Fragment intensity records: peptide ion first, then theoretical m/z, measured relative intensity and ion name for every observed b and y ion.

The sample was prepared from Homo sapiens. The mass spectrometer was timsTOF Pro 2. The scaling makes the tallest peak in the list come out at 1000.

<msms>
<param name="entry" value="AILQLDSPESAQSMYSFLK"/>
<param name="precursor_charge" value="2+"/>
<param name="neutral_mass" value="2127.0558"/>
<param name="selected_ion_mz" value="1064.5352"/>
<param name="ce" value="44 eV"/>
<peak_list>
  <pt mz="260.197" intensity="446" assignment="y2"/>
  <pt mz="298.213" intensity="663" assignment="b3"/>
  <pt mz="407.265" intensity="630" assignment="y3"/>
  <pt mz="426.271" intensity="1000" assignment="b4"/>
  <pt mz="494.297" intensity="609" assignment="y4"/>
  <pt mz="539.355" intensity="804" assignment="b5"/>
  <pt mz="654.382" intensity="337" assignment="b6"/>
  <pt mz="657.361" intensity="435" assignment="y5"/>
  <pt mz="741.414" intensity="554" assignment="b7"/>
  <pt mz="788.401" intensity="304" assignment="y6"/>
  <pt mz="875.433" intensity="228" assignment="y7"/>
  <pt mz="967.509" intensity="239" assignment="b9"/>
  <pt mz="1003.492" intensity="359" assignment="y8"/>
  <pt mz="1054.542" intensity="239" assignment="b10"/>
  <pt mz="1074.529" intensity="283" assignment="y9"/>
  <pt mz="1253.637" intensity="261" assignment="b12"/>
  <pt mz="1474.688" intensity="435" assignment="y13"/>
  <pt mz="1589.715" intensity="250" assignment="y14"/>
</peak_list>
</msms>

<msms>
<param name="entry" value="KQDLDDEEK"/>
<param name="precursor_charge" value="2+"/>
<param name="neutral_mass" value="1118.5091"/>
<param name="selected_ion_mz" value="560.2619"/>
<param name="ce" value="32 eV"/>
<peak_list>
  <pt mz="405.198" intensity="509" assignment="y3"/>
  <pt mz="485.272" intensity="509" assignment="b4"/>
  <pt mz="520.225" intensity="597" assignment="y4"/>
  <pt mz="600.299" intensity="631" assignment="b5"/>
  <pt mz="635.252" intensity="404" assignment="y5"/>
  <pt mz="715.326" intensity="930" assignment="b6"/>
  <pt mz="748.336" intensity="1000" assignment="y6"/>
  <pt mz="844.368" intensity="631" assignment="b7"/>
  <pt mz="863.363" intensity="246" assignment="y7"/>
  <pt mz="973.411" intensity="544" assignment="b8"/>
  <pt mz="991.421" intensity="965" assignment="y8"/>
</peak_list>
</msms>

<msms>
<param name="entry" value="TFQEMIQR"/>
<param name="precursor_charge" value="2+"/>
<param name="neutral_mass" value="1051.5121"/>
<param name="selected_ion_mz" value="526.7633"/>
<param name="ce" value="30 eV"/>
<peak_list>
  <pt mz="249.123" intensity="211" assignment="b2"/>
  <pt mz="303.178" intensity="230" assignment="y2"/>
  <pt mz="377.182" intensity="268" assignment="b3"/>
  <pt mz="416.262" intensity="368" assignment="y3"/>
  <pt mz="506.225" intensity="541" assignment="b4"/>
  <pt mz="547.302" intensity="397" assignment="y4"/>
  <pt mz="637.265" intensity="139" assignment="b5"/>
  <pt mz="676.345" intensity="1000" assignment="y5"/>
  <pt mz="804.403" intensity="871" assignment="y6"/>
  <pt mz="878.408" intensity="124" assignment="b7"/>
  <pt mz="951.472" intensity="196" assignment="y7"/>
</peak_list>
</msms>

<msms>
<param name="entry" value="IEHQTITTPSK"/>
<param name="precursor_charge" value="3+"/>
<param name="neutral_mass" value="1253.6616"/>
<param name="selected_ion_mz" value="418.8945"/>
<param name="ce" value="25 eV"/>
<peak_list>
  <pt mz="234.145" intensity="332" assignment="y2"/>
  <pt mz="305.153" intensity="344" assignment="b5(2+)"/>
  <pt mz="331.198" intensity="1000" assignment="y3"/>
  <pt mz="380.193" intensity="411" assignment="b3"/>
  <pt mz="412.219" intensity="203" assignment="b7(2+)"/>
  <pt mz="432.245" intensity="191" assignment="y4"/>
  <pt mz="506.775" intensity="266" assignment="y9(2+)"/>
  <pt mz="508.251" intensity="91" assignment="b4"/>
  <pt mz="533.293" intensity="510" assignment="y5"/>
  <pt mz="571.296" intensity="386" assignment="y10(2+)"/>
  <pt mz="609.299" intensity="477" assignment="b5"/>
  <pt mz="646.377" intensity="91" assignment="y6"/>
  <pt mz="722.383" intensity="174" assignment="b6"/>
  <pt mz="747.425" intensity="129" assignment="y7"/>
  <pt mz="875.483" intensity="199" assignment="y8"/>
</peak_list>
</msms>

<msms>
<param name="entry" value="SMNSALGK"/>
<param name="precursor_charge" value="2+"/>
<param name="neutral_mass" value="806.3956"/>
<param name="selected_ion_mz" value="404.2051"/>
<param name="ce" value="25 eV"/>
<peak_list>
  <pt mz="204.134" intensity="122" assignment="y2"/>
  <pt mz="219.080" intensity="148" assignment="b2"/>
  <pt mz="317.218" intensity="267" assignment="y3"/>
  <pt mz="333.123" intensity="30" assignment="b3"/>
  <pt mz="388.255" intensity="125" assignment="y4"/>
  <pt mz="420.155" intensity="122" assignment="b4"/>
  <pt mz="475.287" intensity="499" assignment="y5"/>
  <pt mz="589.330" intensity="1000" assignment="y6"/>
  <pt mz="661.297" intensity="62" assignment="b7"/>
  <pt mz="720.371" intensity="288" assignment="y7"/>
</peak_list>
</msms>

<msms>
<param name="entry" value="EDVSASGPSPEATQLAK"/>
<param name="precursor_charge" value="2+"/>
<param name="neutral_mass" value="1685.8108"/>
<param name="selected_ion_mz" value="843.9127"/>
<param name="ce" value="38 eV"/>
<peak_list>
  <pt mz="218.150" intensity="556" assignment="y2"/>
  <pt mz="245.077" intensity="1000" assignment="b2"/>
  <pt mz="331.234" intensity="645" assignment="y3"/>
  <pt mz="344.145" intensity="111" assignment="b3"/>
  <pt mz="431.177" intensity="689" assignment="b4"/>
  <pt mz="459.293" intensity="422" assignment="y4"/>
  <pt mz="502.214" intensity="411" assignment="b5"/>
  <pt mz="560.340" intensity="578" assignment="y5"/>
  <pt mz="589.246" intensity="622" assignment="b6"/>
  <pt mz="631.377" intensity="411" assignment="y6"/>
  <pt mz="646.268" intensity="278" assignment="b7"/>
  <pt mz="743.321" intensity="422" assignment="b8"/>
  <pt mz="830.353" intensity="500" assignment="b9"/>
  <pt mz="857.473" intensity="378" assignment="y8"/>
  <pt mz="927.405" intensity="422" assignment="b10"/>
  <pt mz="944.505" intensity="267" assignment="y9"/>
  <pt mz="1041.557" intensity="533" assignment="y10"/>
  <pt mz="1056.448" intensity="122" assignment="b11"/>
  <pt mz="1098.579" intensity="233" assignment="y11"/>
  <pt mz="1185.611" intensity="256" assignment="y12"/>
  <pt mz="1256.648" intensity="133" assignment="y13"/>
  <pt mz="1343.680" intensity="111" assignment="y14"/>
</peak_list>
</msms>

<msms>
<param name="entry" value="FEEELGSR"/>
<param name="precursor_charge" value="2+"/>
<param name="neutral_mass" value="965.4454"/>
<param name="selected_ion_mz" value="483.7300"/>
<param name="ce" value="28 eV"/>
<peak_list>
  <pt mz="262.151" intensity="107" assignment="y2"/>
  <pt mz="277.118" intensity="343" assignment="b2"/>
  <pt mz="319.172" intensity="159" assignment="y3"/>
  <pt mz="406.161" intensity="140" assignment="b3"/>
  <pt mz="432.257" intensity="421" assignment="y4"/>
  <pt mz="535.203" intensity="96" assignment="b4"/>
  <pt mz="561.299" intensity="635" assignment="y5"/>
  <pt mz="690.342" intensity="1000" assignment="y6"/>
  <pt mz="705.309" intensity="125" assignment="b6"/>
  <pt mz="792.341" intensity="129" assignment="b7"/>
  <pt mz="819.384" intensity="402" assignment="y7"/>
</peak_list>
</msms>

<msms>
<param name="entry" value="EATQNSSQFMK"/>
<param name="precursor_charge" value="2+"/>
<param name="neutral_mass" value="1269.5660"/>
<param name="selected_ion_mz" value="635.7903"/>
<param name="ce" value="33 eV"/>
<peak_list>
  <pt mz="278.153" intensity="306" assignment="y2"/>
  <pt mz="302.135" intensity="170" assignment="b3"/>
  <pt mz="425.222" intensity="742" assignment="y3"/>
  <pt mz="430.193" intensity="292" assignment="b4"/>
  <pt mz="544.236" intensity="286" assignment="b5"/>
  <pt mz="553.280" intensity="326" assignment="y4"/>
  <pt mz="631.268" intensity="184" assignment="b6"/>
  <pt mz="640.312" intensity="524" assignment="y5"/>
  <pt mz="727.344" intensity="531" assignment="y6"/>
  <pt mz="841.387" intensity="1000" assignment="y7"/>
  <pt mz="969.446" intensity="150" assignment="y8"/>
  <pt mz="993.427" intensity="75" assignment="b9"/>
  <pt mz="1070.494" intensity="75" assignment="y9"/>
  <pt mz="1141.531" intensity="75" assignment="y10"/>
</peak_list>
</msms>

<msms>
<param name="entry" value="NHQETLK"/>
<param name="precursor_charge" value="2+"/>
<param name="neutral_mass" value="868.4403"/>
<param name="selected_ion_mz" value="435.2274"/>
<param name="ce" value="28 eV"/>
<peak_list>
  <pt mz="252.109" intensity="542" assignment="b2"/>
  <pt mz="490.287" intensity="1000" assignment="y4"/>
  <pt mz="509.210" intensity="958" assignment="b4"/>
  <pt mz="610.258" intensity="479" assignment="b5"/>
  <pt mz="618.346" intensity="229" assignment="y5"/>
  <pt mz="755.405" intensity="917" assignment="y6"/>
</peak_list>
</msms>